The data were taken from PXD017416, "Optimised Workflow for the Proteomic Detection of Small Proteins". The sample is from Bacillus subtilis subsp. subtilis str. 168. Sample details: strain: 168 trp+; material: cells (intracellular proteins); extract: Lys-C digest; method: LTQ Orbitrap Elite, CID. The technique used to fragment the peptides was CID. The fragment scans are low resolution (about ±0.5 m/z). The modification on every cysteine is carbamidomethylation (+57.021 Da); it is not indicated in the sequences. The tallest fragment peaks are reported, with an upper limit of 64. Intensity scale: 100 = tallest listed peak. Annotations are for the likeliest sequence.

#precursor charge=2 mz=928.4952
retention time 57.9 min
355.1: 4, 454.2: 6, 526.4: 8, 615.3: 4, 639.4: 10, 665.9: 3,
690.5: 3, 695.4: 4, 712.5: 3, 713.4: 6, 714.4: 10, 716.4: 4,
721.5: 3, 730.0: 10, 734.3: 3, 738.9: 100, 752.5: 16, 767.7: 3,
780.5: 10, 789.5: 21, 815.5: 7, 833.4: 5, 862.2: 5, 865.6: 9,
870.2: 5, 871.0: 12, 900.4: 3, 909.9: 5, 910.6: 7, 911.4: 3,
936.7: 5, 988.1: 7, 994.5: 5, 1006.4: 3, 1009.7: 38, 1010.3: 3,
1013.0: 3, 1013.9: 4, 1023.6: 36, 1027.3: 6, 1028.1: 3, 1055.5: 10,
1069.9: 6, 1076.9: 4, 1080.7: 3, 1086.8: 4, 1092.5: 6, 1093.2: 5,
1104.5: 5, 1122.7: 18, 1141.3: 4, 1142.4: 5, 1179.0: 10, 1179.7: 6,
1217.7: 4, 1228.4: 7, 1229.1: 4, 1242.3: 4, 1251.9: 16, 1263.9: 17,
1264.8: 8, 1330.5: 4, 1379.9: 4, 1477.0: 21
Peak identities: 526.4 [y4]; 639.4 [y5]; 752.5 [y6]; 865.6 [y7]; 936.7 [y8]; 1023.6 [y9]; 1122.7 [y10]; 1251.9 [y11]; 1379.9 [y12]; 690.5 [y12++]; 1477.0 [y13]; 738.9 [y13++]; 789.5 [y14++]; 871.0 [y15++]; 734.3 [b6]; 833.4 [b7]; 1104.5 [b10]; 1217.7 [b11]; 730.0 [y13-H2O++]; 780.5 [y14-H2O++]; 716.4 [b6-H2O]; 815.5 [b7-H2O]
Rank 1: DYTPQEVSAIILEHLK - almost certain, 99%
PTMs: none
Calculated mass: 1854.9727 Da
Matched intensity: 56%
Stretches of unproven order: E13-K16